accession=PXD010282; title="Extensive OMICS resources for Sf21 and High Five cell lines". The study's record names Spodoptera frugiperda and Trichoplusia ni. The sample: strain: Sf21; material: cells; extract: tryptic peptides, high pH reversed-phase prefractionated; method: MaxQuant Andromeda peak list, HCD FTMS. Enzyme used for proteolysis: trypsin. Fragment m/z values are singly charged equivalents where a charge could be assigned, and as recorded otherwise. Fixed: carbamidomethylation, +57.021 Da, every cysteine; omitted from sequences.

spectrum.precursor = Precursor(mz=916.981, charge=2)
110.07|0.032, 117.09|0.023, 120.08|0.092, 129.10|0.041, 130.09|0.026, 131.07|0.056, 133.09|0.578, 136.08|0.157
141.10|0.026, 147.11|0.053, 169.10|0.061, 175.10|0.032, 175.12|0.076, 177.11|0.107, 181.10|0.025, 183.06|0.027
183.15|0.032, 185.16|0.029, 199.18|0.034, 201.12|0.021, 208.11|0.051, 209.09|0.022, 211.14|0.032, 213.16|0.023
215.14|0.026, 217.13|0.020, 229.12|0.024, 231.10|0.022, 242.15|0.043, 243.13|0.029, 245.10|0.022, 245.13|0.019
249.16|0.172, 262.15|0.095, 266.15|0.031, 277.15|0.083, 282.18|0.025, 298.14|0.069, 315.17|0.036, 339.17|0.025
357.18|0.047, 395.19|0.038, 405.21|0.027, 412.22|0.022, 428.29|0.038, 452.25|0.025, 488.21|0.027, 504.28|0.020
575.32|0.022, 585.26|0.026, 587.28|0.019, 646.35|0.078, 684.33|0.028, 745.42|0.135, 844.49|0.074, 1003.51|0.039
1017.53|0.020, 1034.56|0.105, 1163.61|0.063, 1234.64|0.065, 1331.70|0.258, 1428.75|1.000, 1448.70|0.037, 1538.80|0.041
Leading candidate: YLQPPAEW(+3.99)VVAALESR (prob. 90%)
Modified residues: oxidation to kynurenine on W8; Chemical formula: C84H129N21O25; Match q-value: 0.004
Marked peaks: y1 at 175.12, y2 at 262.15, y4 at 504.28, y5 at 575.32, y6 at 646.35, y7 at 745.42, y8 at 844.49, y9 at 1034.56, y10 at 1163.61, y11 at 1234.64, y12 at 1331.70, y13 at 1428.75, b2 at 277.15, b3 at 405.21, y2-NH3 at 245.13, y9-NH3 at 1017.53, y14-H2O at 1538.80, a2 at 249.16, int. PA-CO at 141.10, int. PA at 169.10, int. LE-CO at 215.14, int. LQ at 242.15, int. LE at 243.13, int. PPA at 266.15, int. PAE at 298.14, int. PPAE at 395.19, int. PAEW(+3.99) at 488.21, int. PPAEW(+3.99) at 585.26, int. PPAEW(+3.99)V at 684.33, immonium Y at 136.08